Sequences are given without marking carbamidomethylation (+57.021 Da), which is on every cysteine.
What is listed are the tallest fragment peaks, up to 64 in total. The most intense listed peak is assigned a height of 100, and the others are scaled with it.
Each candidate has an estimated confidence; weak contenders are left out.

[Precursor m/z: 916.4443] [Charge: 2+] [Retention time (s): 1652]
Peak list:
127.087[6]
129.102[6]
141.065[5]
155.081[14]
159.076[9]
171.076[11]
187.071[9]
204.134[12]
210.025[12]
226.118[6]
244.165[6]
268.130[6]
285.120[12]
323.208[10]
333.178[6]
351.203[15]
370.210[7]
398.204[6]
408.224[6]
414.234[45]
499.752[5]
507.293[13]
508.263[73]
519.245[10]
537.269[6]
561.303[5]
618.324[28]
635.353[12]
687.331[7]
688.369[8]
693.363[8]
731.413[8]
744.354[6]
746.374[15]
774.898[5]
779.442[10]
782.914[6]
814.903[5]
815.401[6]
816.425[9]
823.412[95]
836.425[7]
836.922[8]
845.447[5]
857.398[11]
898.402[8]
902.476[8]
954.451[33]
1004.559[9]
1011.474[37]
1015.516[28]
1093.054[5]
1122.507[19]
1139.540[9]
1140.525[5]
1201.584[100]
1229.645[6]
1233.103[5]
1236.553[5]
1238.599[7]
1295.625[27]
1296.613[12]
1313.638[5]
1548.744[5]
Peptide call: GEPGPVGVQGPP[Oxidation]GPAGEEGK, probability 0.90
Modified residues: oxidation on P12
Chemical formula: C78H122N22O29
Theoretical neutral mass: 1830.8748 Da
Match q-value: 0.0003
Protein: Collagen alpha-1(I) chain (COL1A1, P02452)
Residues: 449-468
Neutral mass: 1830.874 Da
Residues whose order the peaks leave open: G1-E2, P5-V6, P14-A15, G16-E17, G19-K20
Identified fragments: {"y18++": 823.412, "y11": 1011.474, "y10": 954.451, "y14": 1295.625, "y12-NH3": 1122.507, "y16++": 746.374, "internal PGPV": 351.203, "internal PGPVGV": 507.293, "y2": 204.134, "b15-NH3": 1296.613, "y9": 857.398, "y5": 519.245, "y12": 1139.540, "a2": 159.076, "b2": 187.071, "b8": 693.363, "y7": 687.331, "y13": 1238.599, "internal GPA": 226.118, "internal GPP[Oxidation]": 268.130, "y1-H2O": 129.102, "b6": 537.269, "y3": 333.178, "y8": 744.354, "internal PGPVG": 408.224, "y18-NH3++ isotope": 815.401, "y17": 1548.744, "b15": 1313.638, "y18-NH3++": 814.903}

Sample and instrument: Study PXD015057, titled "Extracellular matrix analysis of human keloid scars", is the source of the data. Taxon: Homo sapiens. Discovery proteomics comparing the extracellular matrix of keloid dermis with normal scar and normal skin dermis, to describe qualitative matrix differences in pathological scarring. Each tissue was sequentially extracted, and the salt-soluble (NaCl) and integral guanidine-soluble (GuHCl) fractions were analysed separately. Experimental condition: material: dermis (de-epithelialized skin); extract: 4 M guanidine hydrochloride (integral ECM fraction). Proteins were proteolysed with trypsin. Measured on Q Exactive.